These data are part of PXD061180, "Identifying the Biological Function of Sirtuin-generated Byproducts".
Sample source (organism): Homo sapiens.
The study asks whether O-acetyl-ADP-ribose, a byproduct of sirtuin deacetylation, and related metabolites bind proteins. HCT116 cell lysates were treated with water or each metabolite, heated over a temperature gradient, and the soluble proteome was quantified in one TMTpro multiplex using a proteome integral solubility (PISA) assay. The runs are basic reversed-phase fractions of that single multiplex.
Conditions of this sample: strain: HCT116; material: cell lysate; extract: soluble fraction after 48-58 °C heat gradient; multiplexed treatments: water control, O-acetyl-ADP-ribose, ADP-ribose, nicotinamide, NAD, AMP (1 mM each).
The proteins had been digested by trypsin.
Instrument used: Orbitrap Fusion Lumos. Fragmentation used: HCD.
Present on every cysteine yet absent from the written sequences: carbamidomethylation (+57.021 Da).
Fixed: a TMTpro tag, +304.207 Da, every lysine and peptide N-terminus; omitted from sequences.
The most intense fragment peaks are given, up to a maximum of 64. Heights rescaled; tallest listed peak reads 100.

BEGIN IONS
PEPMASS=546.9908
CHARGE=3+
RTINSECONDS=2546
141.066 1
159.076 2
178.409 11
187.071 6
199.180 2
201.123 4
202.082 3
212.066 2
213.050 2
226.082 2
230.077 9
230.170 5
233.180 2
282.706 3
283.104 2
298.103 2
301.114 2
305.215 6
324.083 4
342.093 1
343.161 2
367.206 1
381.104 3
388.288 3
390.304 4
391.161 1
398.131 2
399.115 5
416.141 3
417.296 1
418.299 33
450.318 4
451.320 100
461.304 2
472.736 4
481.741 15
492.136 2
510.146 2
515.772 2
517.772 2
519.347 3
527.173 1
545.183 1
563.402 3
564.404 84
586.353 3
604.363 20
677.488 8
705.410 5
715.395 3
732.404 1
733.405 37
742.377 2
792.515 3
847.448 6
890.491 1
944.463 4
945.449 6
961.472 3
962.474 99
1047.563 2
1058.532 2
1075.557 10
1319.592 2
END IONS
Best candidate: LEGENDLLK (very high, 99%)
Formula: C60[13C]14H125N13[15N]4O23
Monoisotopic mass: 1637.9485 Da
Bonds covered: 7 of 8
Protein match: Calcium-binding and coiled-coil domain-containing protein 2 (CALCOCO2, Q13137)
Protein positions: 331-339
Organism: Homo sapiens
Observed mass: 1637.951 Da
Order taken from the database: E2-G3
Peak identities:
int EG-CO	159.076
int EG	187.071
int ND-CO	202.082
int ND	230.077
y2++	282.706
int GEN-H2O	283.104
int GEN	301.114
cleaved tag	305.215
int NDL	343.161
a1	390.304
int GEND	416.141
b1	418.299
y1	451.320
a2	519.347
y2	564.404
b3-H2O	586.353
b3	604.363
y3	677.488
a4	705.410
b4-H2O	715.395
b4	733.405
y4	792.515
b5	847.448
b6-H2O	944.463
b6-NH3	945.449
b6	962.474
a7	1047.563
b7-NH3	1058.532
b7	1075.557